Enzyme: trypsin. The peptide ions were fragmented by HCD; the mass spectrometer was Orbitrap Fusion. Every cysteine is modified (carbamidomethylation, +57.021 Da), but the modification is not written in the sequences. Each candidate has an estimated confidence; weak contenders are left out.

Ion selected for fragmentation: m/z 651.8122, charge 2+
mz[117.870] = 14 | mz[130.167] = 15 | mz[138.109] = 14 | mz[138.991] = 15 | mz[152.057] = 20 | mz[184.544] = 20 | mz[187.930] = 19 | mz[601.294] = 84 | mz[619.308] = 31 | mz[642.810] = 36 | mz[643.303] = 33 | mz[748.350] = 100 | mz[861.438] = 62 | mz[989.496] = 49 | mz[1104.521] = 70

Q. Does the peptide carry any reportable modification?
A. No.

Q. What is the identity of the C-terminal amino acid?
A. R, that is, arginine.

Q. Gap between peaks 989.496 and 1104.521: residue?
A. Subtraction gives 115.025, which matches the residue mass of aspartate (D) (115.027).

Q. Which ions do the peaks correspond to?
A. 619.308 y5, 748.350 y6 +E, 861.438 y7 +L, 989.496 y8 +Q, 1104.521 y9 +D, 601.294 y10^2 +P, 642.810 p-H2O^2, 643.303 p-NH3^2

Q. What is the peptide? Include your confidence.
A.
  TPDQLEDELSR: very high